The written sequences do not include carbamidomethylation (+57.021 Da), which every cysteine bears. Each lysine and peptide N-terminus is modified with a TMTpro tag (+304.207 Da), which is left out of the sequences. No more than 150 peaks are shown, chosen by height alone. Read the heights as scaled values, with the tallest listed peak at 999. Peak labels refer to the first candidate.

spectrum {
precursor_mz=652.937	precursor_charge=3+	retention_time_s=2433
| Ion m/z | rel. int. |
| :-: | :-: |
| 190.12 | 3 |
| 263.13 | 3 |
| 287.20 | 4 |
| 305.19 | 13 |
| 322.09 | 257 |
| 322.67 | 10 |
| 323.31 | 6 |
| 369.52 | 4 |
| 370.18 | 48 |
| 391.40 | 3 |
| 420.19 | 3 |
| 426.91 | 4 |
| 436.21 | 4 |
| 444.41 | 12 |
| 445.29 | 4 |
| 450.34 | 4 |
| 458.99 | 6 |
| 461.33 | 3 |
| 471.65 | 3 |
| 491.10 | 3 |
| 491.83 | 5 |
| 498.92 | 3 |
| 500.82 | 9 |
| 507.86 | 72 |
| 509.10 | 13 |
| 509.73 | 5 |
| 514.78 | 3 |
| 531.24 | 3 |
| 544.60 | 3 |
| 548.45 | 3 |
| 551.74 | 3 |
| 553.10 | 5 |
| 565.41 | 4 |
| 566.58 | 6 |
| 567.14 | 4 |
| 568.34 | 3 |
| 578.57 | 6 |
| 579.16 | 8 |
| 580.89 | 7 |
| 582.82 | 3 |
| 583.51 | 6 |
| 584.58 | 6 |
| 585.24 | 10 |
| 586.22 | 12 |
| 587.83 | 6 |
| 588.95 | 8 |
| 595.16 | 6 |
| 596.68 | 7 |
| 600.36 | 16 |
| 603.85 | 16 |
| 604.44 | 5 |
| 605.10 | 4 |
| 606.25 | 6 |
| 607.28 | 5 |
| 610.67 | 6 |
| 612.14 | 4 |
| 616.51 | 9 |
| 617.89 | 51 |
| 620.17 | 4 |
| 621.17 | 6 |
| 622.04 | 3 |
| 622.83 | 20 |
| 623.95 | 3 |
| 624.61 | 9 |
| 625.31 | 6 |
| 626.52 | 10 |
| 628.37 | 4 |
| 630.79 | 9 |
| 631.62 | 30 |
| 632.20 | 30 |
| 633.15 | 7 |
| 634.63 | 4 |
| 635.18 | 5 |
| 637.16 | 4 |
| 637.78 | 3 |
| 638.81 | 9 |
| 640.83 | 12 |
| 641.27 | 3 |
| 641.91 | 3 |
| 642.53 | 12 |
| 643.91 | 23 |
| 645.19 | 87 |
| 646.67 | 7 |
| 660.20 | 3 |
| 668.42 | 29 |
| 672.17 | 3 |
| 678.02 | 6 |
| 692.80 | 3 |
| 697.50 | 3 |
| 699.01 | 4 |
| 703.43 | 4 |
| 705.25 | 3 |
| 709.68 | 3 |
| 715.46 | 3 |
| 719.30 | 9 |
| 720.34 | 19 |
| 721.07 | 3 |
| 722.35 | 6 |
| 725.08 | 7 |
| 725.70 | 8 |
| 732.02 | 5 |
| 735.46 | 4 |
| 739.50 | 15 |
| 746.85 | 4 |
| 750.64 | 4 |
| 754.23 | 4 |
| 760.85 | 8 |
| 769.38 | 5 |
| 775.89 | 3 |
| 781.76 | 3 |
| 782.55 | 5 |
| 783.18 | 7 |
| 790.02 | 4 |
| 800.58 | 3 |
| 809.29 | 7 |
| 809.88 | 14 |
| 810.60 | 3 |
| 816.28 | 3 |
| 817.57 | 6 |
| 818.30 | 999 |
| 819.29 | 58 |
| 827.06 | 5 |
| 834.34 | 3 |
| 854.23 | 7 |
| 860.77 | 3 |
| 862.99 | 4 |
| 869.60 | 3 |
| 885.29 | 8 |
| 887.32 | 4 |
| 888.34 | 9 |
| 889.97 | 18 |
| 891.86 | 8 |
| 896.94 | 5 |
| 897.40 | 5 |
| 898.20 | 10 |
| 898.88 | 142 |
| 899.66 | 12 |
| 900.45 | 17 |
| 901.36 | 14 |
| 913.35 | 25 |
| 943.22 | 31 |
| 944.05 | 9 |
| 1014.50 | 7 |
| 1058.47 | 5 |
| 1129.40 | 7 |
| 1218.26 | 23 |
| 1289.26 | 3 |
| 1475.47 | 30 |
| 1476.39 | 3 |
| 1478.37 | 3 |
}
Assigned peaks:
322.09: y2 +FR
668.42: y5 +CAD
943.22: y7 +CD
1218.26: y9 +CD
370.18: b3++ +RYD
507.86: b5++ +CD
645.19: b7++ +CD
818.30: b10++ +CAD
944.05: y7 13C
Putative IDs:
1. RYDCDCDCADFR - 99%
Modifications: only the fixed ones
Chemical formula: C72[13C]7H118N22[15N]2O28S3
Calculated mass: 1955.7885 Da
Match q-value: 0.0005
Taxon: Mus musculus
Stretches of unproven order: R1-D3, C4-D5, C6-D7, C8-D10, F11-R12

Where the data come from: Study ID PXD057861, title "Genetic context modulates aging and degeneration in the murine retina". In terms of species, the sample is from Mus musculus. Experimental condition: material: retina; mixed conditions: nine mouse strains at 4, 12 and 18 months, both sexes, plus pooled carrier channel. Protease: trypsin. Instrument: Orbitrap Eclipse; fragmentation: CID. Expect fragment mass errors of up to 0.5 m/z.